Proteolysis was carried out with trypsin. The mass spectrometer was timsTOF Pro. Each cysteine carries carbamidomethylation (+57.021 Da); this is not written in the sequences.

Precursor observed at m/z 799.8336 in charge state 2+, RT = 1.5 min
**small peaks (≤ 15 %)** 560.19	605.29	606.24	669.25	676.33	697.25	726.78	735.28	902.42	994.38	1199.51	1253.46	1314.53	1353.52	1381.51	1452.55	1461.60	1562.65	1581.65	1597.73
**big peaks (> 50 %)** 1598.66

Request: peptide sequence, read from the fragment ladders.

With m/z 799.8336 and charge 2+, the precursor has a neutral mass of 1597.653 Da.

y ions: C-terminus first, starting mass water plus a proton (19.018):
y? 605.29: +586.27 = an unassigned stretch
y? 676.33: +71.04 = A
y? 902.42: +226.09 = a gap (could be E + P, in either order)
y? 1199.51: +297.09 = a gap (could be C(+57.02) + H, in either order)
y? 1314.53: +115.02 = D
y? 1461.60: +147.07 = F
Intact peptide (MH+) less the final y ion: 137.06 = H

b series, read from the N-terminus, starting from a proton (1.007):
b? 560.19: +559.18 = an unassigned stretch
b? 697.25: +137.06 = H
b? 994.38: +297.13 = an unassigned stretch
b? 1253.46: +259.08 = a gap (could be C(+57.02) + V, or M + Q, in either order)
b? 1381.51: +128.05 = Q
b? 1452.55: +71.04 = A
From: last b ion; to: whole peptide (MH+ - H2O); difference: 128.10 = K

b 560.19 plus y 1199.51 differs from the neutral mass plus two protons by 160.03 = C(+57.02)

These singly charged ions give only part of the sequence: HFDCH{226.09}A{259.08}QAK.

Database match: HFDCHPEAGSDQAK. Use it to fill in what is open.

PE accounts for the 226.09 gap (calc. 226.095).
GSD accounts for the 259.08 gap (calc. 259.080).
Calculated mass 1597.658 Da; observed 1597.653 Da.

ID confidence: secure
Labelled peaks:
605.29  y6
676.33  y7
902.42  y9
1199.51  y11
1314.53  y12
1461.60  y13
560.19  b4
697.25  b5
994.38  b8
1253.46  b11
1381.51  b12
1452.55  b13
726.78  b13++
669.25  a5
1353.52  a12
1598.66  prec